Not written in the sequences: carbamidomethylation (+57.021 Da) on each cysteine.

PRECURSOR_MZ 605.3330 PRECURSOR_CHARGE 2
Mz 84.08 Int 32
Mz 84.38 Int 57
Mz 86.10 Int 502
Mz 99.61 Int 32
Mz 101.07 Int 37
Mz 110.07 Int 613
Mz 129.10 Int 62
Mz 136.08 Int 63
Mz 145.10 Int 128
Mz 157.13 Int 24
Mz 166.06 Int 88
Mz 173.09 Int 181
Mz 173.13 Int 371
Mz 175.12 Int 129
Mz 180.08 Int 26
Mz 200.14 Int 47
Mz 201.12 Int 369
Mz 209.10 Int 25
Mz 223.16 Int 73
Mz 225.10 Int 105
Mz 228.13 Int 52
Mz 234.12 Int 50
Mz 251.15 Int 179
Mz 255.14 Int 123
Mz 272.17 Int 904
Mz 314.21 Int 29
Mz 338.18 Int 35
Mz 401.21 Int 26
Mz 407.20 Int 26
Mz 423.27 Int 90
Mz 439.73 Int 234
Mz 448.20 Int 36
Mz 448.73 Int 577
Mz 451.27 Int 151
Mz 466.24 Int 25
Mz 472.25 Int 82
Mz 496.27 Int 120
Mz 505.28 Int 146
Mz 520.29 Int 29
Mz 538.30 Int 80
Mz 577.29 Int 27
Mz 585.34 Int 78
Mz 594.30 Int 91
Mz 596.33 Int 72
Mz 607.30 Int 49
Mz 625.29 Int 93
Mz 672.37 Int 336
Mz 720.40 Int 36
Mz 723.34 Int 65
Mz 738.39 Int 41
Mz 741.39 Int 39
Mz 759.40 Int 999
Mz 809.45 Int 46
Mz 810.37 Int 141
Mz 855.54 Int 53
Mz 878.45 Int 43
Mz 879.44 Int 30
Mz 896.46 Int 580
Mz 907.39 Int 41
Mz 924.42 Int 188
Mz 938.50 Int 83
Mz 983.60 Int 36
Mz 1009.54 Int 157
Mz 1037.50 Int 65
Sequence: SIIHSSLAEPR [0.99]
Mods: none; Chemical formula: C52H88N16O17; Mass error: +0.1 ppm; Matched intensity: 80%; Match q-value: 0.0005; From protein: Fatty acid synthase (FASN, P49327); Location: 2495-2505; Taxon: Homo sapiens; Specificity: one end was not made by the enzyme; Order not shown by the fragments: S1-I2
Peak identities:
86.10	imm(L/I)
110.07	imm(H)
173.13	a(2)
175.12	y(1)
201.12	b(2)
223.16	internal-IH-CO
225.10	internal-HS
251.15	internal-IH
255.14	y(2)-NH3
272.17	y(2)
314.21	b(3)
338.18	internal-IHS
401.21	y(3)
423.27	a(4)
439.73	y(8)-H2O 2+
448.73	y(8) 2+
451.27	b(4)
472.25	y(4)
496.27	y(9)-H2O 2+
505.28	y(9) 2+
520.29	b(5)-H2O
538.30	b(5)
585.34	y(5)
596.33	parent-H2O 2+
672.37	y(6)
720.40	b(7)-H2O
741.39	y(7)-H2O
759.40	y(7)
809.45	b(8)
878.45	y(8)-H2O
879.44	y(8)-NH3
896.46	y(8)
938.50	b(9)
1009.54	y(9)

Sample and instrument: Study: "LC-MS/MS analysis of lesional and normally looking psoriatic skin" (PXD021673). Organism: Homo sapiens. Recorded for this sample: material: healthy skin; clinical group: healthy volunteer. Proteolysis was carried out with trypsin. Fragment spectra were generated by HCD and measured on Q Exactive.